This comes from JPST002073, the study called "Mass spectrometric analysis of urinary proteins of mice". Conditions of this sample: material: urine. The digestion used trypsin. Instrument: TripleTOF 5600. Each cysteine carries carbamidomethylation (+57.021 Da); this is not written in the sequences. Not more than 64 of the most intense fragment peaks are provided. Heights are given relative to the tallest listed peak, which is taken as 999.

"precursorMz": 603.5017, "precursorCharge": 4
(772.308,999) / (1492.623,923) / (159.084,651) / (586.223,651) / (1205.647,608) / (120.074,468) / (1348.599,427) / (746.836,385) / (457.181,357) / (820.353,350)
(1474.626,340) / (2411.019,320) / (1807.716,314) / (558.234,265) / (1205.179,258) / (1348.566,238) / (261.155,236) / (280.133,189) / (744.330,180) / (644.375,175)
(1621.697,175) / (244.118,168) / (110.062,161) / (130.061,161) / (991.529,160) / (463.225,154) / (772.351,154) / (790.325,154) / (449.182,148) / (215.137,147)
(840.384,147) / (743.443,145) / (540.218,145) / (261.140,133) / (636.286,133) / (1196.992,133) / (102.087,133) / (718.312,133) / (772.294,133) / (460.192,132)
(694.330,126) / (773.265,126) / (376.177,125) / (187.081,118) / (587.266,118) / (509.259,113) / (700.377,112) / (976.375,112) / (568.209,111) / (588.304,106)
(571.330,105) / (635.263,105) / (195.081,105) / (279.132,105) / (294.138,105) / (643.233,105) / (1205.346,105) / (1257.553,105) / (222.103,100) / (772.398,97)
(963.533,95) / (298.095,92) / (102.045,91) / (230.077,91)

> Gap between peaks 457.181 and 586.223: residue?
The observed gap, 129.042, agrees with the residue mass of glutamate (E), 129.043.

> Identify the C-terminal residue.
Lysine (K).

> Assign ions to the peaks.
y2 261.155
y3 376.177
y5 636.286
y7 840.384
y11 1348.566
y12(2+) 718.312
y13 1492.623
y14(2+) 820.353
b4 457.181
b5 586.223
b6 772.308
b7(2+) 460.192
y13-H2O 1474.626
y14-H2O 1621.697
b5-H2O 568.209

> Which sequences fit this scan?
HGFDEWFGSPNCHFGPYDNK
Certainty: 99%